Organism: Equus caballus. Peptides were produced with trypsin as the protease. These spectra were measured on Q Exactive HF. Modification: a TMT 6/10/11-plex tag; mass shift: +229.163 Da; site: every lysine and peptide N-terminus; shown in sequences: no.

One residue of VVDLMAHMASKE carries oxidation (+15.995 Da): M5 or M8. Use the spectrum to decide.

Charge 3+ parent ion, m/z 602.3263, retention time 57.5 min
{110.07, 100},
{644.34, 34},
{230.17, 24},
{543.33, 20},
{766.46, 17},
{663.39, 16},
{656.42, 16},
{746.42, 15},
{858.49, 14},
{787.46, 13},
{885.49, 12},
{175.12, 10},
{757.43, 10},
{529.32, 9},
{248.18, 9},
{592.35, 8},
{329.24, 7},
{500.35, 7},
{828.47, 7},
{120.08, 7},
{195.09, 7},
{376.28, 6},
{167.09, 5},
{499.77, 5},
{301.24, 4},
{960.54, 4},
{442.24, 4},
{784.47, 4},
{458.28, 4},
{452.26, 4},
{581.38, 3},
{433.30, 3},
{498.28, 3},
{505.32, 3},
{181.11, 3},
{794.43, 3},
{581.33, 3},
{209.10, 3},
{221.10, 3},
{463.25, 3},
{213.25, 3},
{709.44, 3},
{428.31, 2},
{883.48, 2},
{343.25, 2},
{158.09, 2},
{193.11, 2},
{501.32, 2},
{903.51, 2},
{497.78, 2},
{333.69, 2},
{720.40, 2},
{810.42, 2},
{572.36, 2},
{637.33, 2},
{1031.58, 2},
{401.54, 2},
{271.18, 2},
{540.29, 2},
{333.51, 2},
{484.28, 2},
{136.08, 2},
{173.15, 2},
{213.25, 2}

Assigned site M8: VVDLMAHM(ox)ASKE. ion(s): b7^2+ at 498.28, b5 at 787.46 and b6 at 858.49 | fits: M8 | does not fit: M5.

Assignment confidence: 99%
Annotation:
y2: 505.32
y3: 592.35
y4: 663.39
y5: 810.42
b1: 329.24
b2: 428.31
b3: 543.33
b4: 656.42
b5: 787.46
b6: 858.49
b7^2+: 498.28
y5-64: 746.42
y6-64: 883.48
a1: 301.24
int(AH-28): 181.11
int(AH): 209.10
Imm-H: 110.07
cleaved tag: 230.17